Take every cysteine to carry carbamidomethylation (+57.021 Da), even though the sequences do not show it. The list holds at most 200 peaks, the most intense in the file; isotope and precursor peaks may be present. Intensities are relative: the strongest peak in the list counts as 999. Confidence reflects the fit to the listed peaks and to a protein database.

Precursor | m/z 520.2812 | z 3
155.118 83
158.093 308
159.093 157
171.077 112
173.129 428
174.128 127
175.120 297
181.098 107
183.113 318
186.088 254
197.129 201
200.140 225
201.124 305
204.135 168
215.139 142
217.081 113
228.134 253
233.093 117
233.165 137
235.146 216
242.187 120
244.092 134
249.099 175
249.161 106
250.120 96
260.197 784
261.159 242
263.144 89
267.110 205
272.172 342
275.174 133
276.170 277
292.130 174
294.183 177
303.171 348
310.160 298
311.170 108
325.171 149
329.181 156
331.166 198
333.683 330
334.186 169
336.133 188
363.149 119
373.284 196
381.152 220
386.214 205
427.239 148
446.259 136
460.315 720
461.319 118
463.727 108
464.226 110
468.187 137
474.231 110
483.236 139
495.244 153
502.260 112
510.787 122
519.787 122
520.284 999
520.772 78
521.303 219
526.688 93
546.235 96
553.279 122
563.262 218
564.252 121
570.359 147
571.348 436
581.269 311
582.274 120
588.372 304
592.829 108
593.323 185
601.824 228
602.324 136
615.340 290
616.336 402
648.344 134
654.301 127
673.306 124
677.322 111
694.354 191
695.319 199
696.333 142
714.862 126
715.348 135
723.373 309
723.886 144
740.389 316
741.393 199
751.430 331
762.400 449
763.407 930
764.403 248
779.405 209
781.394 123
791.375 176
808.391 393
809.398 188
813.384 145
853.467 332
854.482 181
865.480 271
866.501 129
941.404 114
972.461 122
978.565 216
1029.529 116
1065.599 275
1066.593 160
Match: LNEHSLNYQSLLK, probability 99%
Share of listed intensity explained: 33% | Backbone bonds with an ion: 11 of 12 | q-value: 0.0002 | Precursor neutral mass: 1557.822 Da
Fragment annotation: 260.197 -> y(2), 373.284 -> y(3), 460.315 -> y(4), 588.372 -> y(5), 751.430 -> y(6), 865.480 -> y(7), 978.565 -> y(8), 1065.599 -> y(9), 601.824 -> y(10)(2+), 723.373 -> y(12)(2+), 228.134 -> b(2), 581.269 -> b(5), 694.354 -> b(6), 808.391 -> b(7), 242.187 -> y(2)-H2O, 570.359 -> y(5)-H2O, 571.348 -> y(5)-NH3, 592.829 -> y(10)-H2O(2+), 593.323 -> y(10)-NH3(2+), 714.862 -> y(12)-NH3(2+), 563.262 -> b(5)-H2O, 564.252 -> b(5)-NH3, 677.322 -> b(6)-NH3, 791.375 -> b(7)-NH3, 200.140 -> a(2), 329.181 -> a(3), 381.152 -> internal NEH, 468.187 -> internal NEHS, 461.319 -> y(4) M+1, 582.274 -> b(5) M+1, 602.324 -> y(10)(2+) M+1, 809.398 -> b(7) M+1, 1066.593 -> y(9) M+1

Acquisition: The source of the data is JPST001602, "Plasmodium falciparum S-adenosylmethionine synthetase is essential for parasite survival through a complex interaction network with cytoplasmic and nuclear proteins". Sample details: organism: Plasmodium falciparum; strain: NF54; extract: streptavidin pull-down of biotinylated proteins; method: nanoLC-MS/MS Orbitrap Exploris 480 DDA positive mode. Protein digestion was performed with trypsin. Tandem mass spectra were obtained by HCD.